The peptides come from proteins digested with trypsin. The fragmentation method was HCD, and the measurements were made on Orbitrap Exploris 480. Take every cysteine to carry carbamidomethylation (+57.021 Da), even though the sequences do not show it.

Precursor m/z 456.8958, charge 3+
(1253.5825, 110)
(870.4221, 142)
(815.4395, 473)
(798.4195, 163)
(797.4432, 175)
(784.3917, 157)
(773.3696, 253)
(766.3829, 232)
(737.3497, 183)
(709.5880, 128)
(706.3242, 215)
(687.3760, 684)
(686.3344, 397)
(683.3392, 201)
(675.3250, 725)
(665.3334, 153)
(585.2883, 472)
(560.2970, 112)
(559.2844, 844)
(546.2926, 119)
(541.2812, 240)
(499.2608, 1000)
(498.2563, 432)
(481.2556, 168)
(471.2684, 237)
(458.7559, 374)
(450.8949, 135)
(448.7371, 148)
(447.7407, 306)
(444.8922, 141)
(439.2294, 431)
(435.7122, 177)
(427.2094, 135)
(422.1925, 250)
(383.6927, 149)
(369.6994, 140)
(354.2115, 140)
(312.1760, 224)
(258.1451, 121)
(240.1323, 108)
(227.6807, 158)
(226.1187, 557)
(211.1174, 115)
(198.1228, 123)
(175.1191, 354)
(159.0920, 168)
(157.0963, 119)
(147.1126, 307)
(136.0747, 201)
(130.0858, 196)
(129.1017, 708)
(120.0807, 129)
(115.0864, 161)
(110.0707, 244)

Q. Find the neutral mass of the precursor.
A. 1367.666 Da. Working: subtract the proton mass 1.00728 from the m/z, then multiply by 3.

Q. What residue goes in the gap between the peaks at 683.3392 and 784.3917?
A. Observed difference: 101.0525. Matching residue: threonine (T). Residue mass: 101.0477.

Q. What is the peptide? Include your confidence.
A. ARPSSPSTSWHR - 99%

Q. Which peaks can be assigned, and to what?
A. 499.2608 [b5], 585.2883 [y4], 498.2563 [y3], 686.3344 [y5], 175.1191 [y1], 773.3696 [y6], 110.0707 [imm H], 471.2684 [a5], 766.3829 [b8-H2O], 312.1760 [y2], 683.3392 [b7], 435.7122 [y7++], 481.2556 [b5-H2O], 159.0920 [imm W], 784.3917 [b8], 665.3334 [b7-H2O], 383.6927 [b8-H2O++], 870.4221 [y7], 427.2094 [b9-H2O++], 450.8949 [precursor-H2O+++], 211.1174 [b2-NH3]

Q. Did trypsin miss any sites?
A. Zero.

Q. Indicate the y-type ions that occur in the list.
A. y1, y2, y3, y4, y5, y6 and y7.

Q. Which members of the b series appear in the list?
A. b5, b7 and b8.

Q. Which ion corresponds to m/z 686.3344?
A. m/z 686.3344 is y5: the last 5 residues (TSWHR), charge 1+.